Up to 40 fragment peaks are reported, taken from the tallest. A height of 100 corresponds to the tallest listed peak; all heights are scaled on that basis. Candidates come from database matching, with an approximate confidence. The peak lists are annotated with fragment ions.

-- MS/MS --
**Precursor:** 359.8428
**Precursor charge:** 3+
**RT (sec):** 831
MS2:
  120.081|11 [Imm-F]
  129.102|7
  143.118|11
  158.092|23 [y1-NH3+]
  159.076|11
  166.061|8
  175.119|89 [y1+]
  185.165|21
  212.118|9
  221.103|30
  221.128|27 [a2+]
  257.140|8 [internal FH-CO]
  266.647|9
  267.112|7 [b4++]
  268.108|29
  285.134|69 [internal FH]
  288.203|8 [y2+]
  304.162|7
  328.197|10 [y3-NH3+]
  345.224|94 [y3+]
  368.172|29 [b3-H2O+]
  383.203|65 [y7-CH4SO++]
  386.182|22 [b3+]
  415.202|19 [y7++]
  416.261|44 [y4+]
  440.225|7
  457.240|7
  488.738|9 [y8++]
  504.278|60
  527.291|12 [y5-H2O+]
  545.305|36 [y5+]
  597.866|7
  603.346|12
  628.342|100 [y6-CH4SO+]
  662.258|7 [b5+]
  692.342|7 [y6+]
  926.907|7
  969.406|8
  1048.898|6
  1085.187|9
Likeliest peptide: TFHM[+15.9949]EAGLR
P(correct): 99%
Runners-up: none
Formula: C46H72N14O14S
Error: -0.7 ppm
Matched intensity: 72%
Protein: UDP-N-acetylglucosamine 2-epimerase (Non-hydrolyzing) (THSYN_28790, A0A2K8UG42)
Residues: 112-120
Protein's organism: Candidatus Thiodictyon
Order not fixed by the main ion series: none

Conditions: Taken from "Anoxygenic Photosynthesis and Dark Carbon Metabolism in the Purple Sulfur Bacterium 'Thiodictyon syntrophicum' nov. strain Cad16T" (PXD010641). The sample originates from Candidatus Thiodictyon syntrophicum str. Cad16. Cell pellets lysed in sodium deoxycholate, sonicated, digested with iST kit; nanoLC C18 column, Q Exactive DDA, label-free quantification with MaxQuant. The sample: strain: Cad16T; genome: GCA_002813775.1; material: cells from in situ dialysis bag culture; medium: autotrophic Pfennig's medium II; setting: Lake Cadagno chemocline, in situ. Digest: trypsin. Peptides were fragmented with HCD and the spectra were recorded on Q Exactive.